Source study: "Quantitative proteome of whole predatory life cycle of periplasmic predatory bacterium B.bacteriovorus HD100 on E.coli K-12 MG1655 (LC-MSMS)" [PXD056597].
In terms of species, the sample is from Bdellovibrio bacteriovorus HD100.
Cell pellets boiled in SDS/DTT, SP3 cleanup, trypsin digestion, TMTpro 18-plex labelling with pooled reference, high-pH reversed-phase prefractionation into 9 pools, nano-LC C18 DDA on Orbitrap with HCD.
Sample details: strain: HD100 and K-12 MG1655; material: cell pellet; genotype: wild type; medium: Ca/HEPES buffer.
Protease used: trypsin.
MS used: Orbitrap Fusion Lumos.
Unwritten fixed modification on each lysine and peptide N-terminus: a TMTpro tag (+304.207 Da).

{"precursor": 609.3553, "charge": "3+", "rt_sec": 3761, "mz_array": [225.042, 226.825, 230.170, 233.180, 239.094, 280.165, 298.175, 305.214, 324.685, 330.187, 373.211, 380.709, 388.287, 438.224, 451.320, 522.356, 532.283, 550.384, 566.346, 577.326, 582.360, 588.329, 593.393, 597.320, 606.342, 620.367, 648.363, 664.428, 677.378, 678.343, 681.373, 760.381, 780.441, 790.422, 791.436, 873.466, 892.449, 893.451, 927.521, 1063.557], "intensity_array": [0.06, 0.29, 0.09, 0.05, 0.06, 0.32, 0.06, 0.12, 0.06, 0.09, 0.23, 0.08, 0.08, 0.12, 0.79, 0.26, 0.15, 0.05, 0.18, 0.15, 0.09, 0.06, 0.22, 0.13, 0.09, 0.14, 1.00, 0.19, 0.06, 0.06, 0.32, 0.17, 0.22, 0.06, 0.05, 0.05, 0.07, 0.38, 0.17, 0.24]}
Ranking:
1. DVSATDLGVAAAK (prob. 0.99)
Modified residues: only the fixed ones
Formula: C67[13C]14H138N16[15N]4O26
Calculated mass: 1825.0442 Da
Matched intensity: 34%
Backbone bonds with an ion: 8 of 12
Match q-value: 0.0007
Protein: AtoB protein (atoB, Q6MQQ6)
Protein positions: 23-35
Species: Bdellovibrio bacteriovorus
Neutral mass: 1825.044 Da
Assignments: y1 at 451.320 | y2 at 522.356 | y3 at 593.393 | y4 at 664.428 | b3 at 606.342 | b4 at 677.378 | b6 at 893.451 | b8 at 1063.557 | b3-18 at 588.329 | intact tag at 305.214